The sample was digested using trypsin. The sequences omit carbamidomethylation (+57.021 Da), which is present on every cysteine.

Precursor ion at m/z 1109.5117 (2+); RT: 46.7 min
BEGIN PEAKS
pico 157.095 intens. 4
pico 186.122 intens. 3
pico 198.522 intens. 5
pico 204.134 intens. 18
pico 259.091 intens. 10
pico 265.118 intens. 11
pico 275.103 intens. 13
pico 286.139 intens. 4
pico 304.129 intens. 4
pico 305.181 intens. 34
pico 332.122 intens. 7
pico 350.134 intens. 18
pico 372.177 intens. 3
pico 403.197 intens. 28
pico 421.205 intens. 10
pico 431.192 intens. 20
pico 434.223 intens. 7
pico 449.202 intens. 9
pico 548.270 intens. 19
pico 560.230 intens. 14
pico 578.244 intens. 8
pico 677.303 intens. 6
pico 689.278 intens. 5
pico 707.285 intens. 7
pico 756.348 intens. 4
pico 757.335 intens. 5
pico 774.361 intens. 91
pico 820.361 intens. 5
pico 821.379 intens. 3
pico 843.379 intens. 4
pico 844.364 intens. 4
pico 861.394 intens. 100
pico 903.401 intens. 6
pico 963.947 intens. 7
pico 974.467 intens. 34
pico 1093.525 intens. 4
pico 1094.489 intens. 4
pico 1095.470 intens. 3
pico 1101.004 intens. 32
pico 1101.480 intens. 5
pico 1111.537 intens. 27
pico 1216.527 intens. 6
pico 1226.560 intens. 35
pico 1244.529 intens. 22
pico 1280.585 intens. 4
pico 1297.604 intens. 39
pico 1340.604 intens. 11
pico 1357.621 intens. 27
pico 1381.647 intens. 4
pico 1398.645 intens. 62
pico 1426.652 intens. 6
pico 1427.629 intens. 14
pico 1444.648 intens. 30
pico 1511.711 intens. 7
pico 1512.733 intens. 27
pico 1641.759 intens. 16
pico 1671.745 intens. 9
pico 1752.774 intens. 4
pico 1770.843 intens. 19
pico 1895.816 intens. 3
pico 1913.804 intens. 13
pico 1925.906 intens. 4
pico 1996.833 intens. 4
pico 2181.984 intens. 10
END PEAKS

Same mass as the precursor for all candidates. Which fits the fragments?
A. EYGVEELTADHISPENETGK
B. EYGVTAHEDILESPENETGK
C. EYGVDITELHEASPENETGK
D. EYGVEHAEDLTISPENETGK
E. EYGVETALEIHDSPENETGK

Answer: A
Totals of matched b and y ions: 22 for A, 13 for B, 13 for C, 16 for D and 15 for E.

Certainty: very high, 99%
Matched peaks:
m/z 157.095: internal GV
m/z 186.122: y2-H2O
m/z 204.134: y2
m/z 259.091: internal EE
m/z 265.118: a2
m/z 275.103: b2-H2O
m/z 286.139: internal GVE
m/z 305.181: y3
m/z 332.122: b3-H2O
m/z 350.134: b3
m/z 372.177: internal EEL
m/z 421.205: a4
m/z 431.192: b4-H2O
m/z 434.223: y4
m/z 449.202: b4
m/z 548.270: y5
m/z 560.230: b5-H2O
m/z 578.244: b5
m/z 677.303: y6
m/z 689.278: b6-H2O
m/z 707.285: b6
m/z 756.348: y7-H2O
m/z 757.335: y7-NH3
m/z 774.361: y7
m/z 820.361: b7
m/z 843.379: y8-H2O
m/z 844.364: y8-NH3
m/z 861.394: y8
m/z 903.401: b8-H2O
m/z 974.467: y9
m/z 1093.525: y10-H2O
m/z 1101.004: prec-NH3++
m/z 1111.537: y10
m/z 1226.560: y11
m/z 1244.529: b11
m/z 1280.585: y12-NH3
m/z 1297.604: y12
m/z 1357.621: b12
m/z 1398.645: y13
m/z 1426.652: b13-H2O
m/z 1444.648: b13
m/z 1511.711: y14
m/z 1752.774: y16-NH3
m/z 1895.816: b17-H2O
m/z 1925.906: y18